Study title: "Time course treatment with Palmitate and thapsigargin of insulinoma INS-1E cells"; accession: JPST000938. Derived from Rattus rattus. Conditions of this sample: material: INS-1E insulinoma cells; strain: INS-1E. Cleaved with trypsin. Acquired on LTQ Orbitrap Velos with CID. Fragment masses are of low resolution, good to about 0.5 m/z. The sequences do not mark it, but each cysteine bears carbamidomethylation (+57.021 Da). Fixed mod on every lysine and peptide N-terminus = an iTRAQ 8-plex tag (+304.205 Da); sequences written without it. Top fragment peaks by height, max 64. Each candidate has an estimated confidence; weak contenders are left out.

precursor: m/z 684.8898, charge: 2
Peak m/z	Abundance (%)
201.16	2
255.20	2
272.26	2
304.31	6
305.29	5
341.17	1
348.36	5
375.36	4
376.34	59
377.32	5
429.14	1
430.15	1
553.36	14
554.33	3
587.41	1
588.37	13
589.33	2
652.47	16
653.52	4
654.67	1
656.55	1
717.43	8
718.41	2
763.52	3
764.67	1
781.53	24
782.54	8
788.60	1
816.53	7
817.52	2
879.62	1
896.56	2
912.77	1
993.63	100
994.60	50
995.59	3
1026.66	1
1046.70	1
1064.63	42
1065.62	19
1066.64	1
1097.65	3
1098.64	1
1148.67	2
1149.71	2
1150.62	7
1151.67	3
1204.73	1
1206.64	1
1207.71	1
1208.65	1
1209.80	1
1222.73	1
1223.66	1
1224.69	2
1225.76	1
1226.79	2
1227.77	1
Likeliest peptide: APDEVPLAPR
Estimated confidence: 99%
PTMs: only the fixed ones
Chemical formula: C54[13C]7H101N16[15N]O18
Explained intensity: 73%
Bonds covered: 7 of 9
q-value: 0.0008
Neutral mass: 1367.765 Da
Order not shown by the fragments: P6-L7, P9-R10
Fragment matches:
y9	993.63
b1	376.34
y9 iso1	994.60
y7	781.53
y6	652.47
y5	553.36
b3	588.37
y7 iso1	782.54
b4	717.43
b5	816.53
a1	348.36
b1 iso1	377.32
y6 iso1	653.52
y5 iso1	554.33
b8	1097.65
y7-H2O	763.52
y8	896.56
y2	272.26
b3 iso1	589.33
b5 iso1	817.52
b4 iso1	718.41
b8 iso1	1098.64
y7-H2O iso1	764.67
b7	1026.66